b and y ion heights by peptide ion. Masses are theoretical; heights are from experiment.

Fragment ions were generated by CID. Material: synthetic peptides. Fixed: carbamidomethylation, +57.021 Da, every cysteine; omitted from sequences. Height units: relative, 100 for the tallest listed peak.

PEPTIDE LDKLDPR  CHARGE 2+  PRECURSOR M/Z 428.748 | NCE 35
175.119 ... 2.5 y1
229.118 ... 0.2 b2
235.652 ... 0.1 b4 2+
250.645 ... 0.1 y4 2+
272.172 ... 100.0 y2
293.166 ... 0.1 b5 2+
314.692 ... 2.3 y5 2+
341.692 ... 0.1 b6 2+
357.213 ... 2.2 b3
372.206 ... 0.3 y6 2+
387.199 ... 0.6 y3
470.297 ... 0.8 b4
500.283 ... 1.4 y4
585.324 ... 96.0 b5
628.378 ... 0.4 y5
682.377 ... 0.1 b6
743.405 ... 0.1 y6

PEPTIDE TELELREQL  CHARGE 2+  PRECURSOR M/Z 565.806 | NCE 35
231.098 ... 46.6 b2
260.160 ... 4.4 y2
273.156 ... 0.7 y4 2+
344.182 ... 14.4 b3
389.203 ... 5.4 y3
394.219 ... 1.0 y6 2+
436.230 ... 3.5 b7 2+
450.761 ... 23.9 y7 2+
473.224 ... 21.2 b4
500.259 ... 100.0 b8 2+
515.282 ... 2.9 y8 2+
545.304 ... 32.3 y4
586.308 ... 9.7 b5
658.388 ... 37.9 y5
742.409 ... 19.6 b6
787.431 ... 33.4 y6
871.452 ... 14.1 b7
900.515 ... 69.0 y7
999.511 ... 9.3 b8
1029.557 ... 0.3 y8

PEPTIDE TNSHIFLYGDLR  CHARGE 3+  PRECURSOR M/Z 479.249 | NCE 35
144.605 ... 0.1 y2 2+
175.119 ... 1.2 y1
202.119 ... 0.3 y3 2+
216.098 ... 3.8 b2
220.598 ... 0.1 b4 2+
277.140 ... 2.9 b5 2+
288.203 ... 42.6 y2
350.674 ... 4.9 b6 2+
403.230 ... 11.9 y3
440.189 ... 2.4 b4
442.237 ... 3.8 y7 2+
460.251 ... 100.0 y4
488.748 ... 23.1 b8 2+
498.779 ... 1.7 y8 2+
517.259 ... 3.2 b9 2+
553.273 ... 7.8 b5
567.309 ... 1.8 y9 2+
574.772 ... 14.3 b10 2+
610.825 ... 24.0 y10 2+
623.315 ... 89.5 y5
631.314 ... 0.8 b11 2+
667.846 ... 5.1 y11 2+
700.341 ... 19.3 b6
736.399 ... 14.1 y6
813.425 ... 44.5 b7
883.467 ... 2.0 y7
976.489 ... 1.1 b8
996.551 ... 0.5 y8
1033.510 ... 0.1 b9
1133.610 ... 0.1 y9
1148.537 ... 0.1 b10

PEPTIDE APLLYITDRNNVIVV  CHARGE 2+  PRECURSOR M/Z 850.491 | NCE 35
282.181 ... 0.5 b3
330.239 ... 2.2 y3
395.265 ... 1.9 b4
429.307 ... 0.4 y4
522.298 ... 0.2 b9 2+
543.350 ... 0.3 y5
558.329 ... 2.9 b5
579.319 ... 0.5 b10 2+
636.341 ... 19.9 b11 2+
653.362 ... 0.4 y11 2+
657.393 ... 0.8 y6
671.413 ... 14.1 b6
685.875 ... 100.0 b12 2+
766.446 ... 0.2 y13 2+
772.460 ... 1.5 b7
791.951 ... 87.9 b14 2+
813.494 ... 3.4 y7
887.487 ... 1.9 b8
928.521 ... 2.5 y8
1029.569 ... 5.4 y9
1043.588 ... 3.1 b9
1142.653 ... 4.3 y10
1157.631 ... 2.6 b10
1271.674 ... 3.6 b11
1305.716 ... 3.0 y11
1370.743 ... 23.1 b12
1418.800 ... 0.7 y12
1483.827 ... 9.1 b13
1531.884 ... 0.2 y13
1582.895 ... 0.1 b14

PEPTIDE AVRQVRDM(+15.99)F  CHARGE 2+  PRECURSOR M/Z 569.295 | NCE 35
166.086 ... 0.7 y1
171.113 ... 0.8 b2
277.674 ... 0.2 b5 2+
313.122 ... 1.0 y2
327.214 ... 5.7 b3
342.163 ... 0.2 y5 2+
355.725 ... 7.8 b6 2+
406.192 ... 0.3 y6 2+
413.238 ... 100.0 b7 2+
428.149 ... 1.8 y3
455.272 ... 7.2 b4
484.243 ... 2.8 y7 2+
486.756 ... 14.8 b8 2+
533.777 ... 1.0 y8 2+
554.341 ... 4.4 b5
584.250 ... 2.6 y4
683.318 ... 4.1 y5
710.442 ... 1.2 b6
811.377 ... 7.6 y6
825.469 ... 2.8 b7
972.504 ... 0.1 b8

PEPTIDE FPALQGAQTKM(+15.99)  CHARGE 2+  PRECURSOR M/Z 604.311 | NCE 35
245.128 ... 22.1 b2
294.148 ... 15.2 y2
316.166 ... 30.8 b3
326.160 ... 0.5 y6 2+
390.189 ... 4.2 y7 2+
395.196 ... 26.9 y3
429.250 ... 27.5 b4
482.250 ... 8.3 y9 2+
521.788 ... 8.7 b10 2+
523.254 ... 14.1 y4
530.776 ... 91.2 y10 2+
557.308 ... 48.7 b5
594.292 ... 13.4 y5
614.330 ... 6.3 b6
651.313 ... 100.0 y6
685.367 ... 16.8 b7
779.372 ... 42.7 y7
813.425 ... 31.0 b8
892.456 ... 36.9 y8
914.473 ... 25.9 b9
963.493 ... 40.5 y9
1042.568 ... 51.1 b10
1060.546 ... 3.9 y10

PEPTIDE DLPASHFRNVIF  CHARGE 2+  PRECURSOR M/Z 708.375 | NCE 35
229.118 ... 1.3 b2
279.170 ... 4.6 y2
311.153 ... 0.3 b6 2+
326.171 ... 2.3 b3
378.239 ... 0.6 y3
384.687 ... 0.9 b7 2+
397.208 ... 2.7 b4
398.229 ... 0.7 y6 2+
462.738 ... 2.3 b8 2+
466.759 ... 2.7 y7 2+
484.240 ... 2.7 b5
492.282 ... 1.2 y4
519.759 ... 11.6 b9 2+
545.793 ... 1.7 y9 2+
569.294 ... 100.0 b10 2+
594.320 ... 72.5 y10 2+
621.299 ... 7.3 b6
625.836 ... 89.8 b11 2+
648.383 ... 12.3 y5
650.862 ... 47.5 y11 2+
768.367 ... 7.0 b7
795.451 ... 16.0 y6
924.469 ... 4.3 b8
932.510 ... 13.0 y7
1019.542 ... 10.0 y8
1038.512 ... 2.0 b9
1090.579 ... 4.0 y9
1137.580 ... 11.1 b10
1187.632 ... 7.1 y10
1250.664 ... 1.1 b11
1300.716 ... 0.1 y11

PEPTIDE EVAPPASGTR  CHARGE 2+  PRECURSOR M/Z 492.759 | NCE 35
175.119 ... 0.6 y1
229.118 ... 3.1 b2
246.132 ... 0.1 y5 2+
276.167 ... 0.9 y2
294.659 ... 1.0 y6 2+
300.155 ... 3.2 b3
333.188 ... 8.2 y3
343.185 ... 100.0 y7 2+
378.704 ... 17.9 y8 2+
397.208 ... 0.1 b4
420.220 ... 9.7 y4
428.238 ... 0.2 y9 2+
491.257 ... 0.1 y5
565.298 ... 0.2 b6
588.310 ... 11.7 y6
652.330 ... 0.2 b7
685.363 ... 16.7 y7
709.352 ... 0.1 b8
756.400 ... 8.4 y8
810.399 ... 0.1 b9
855.468 ... 0.1 y9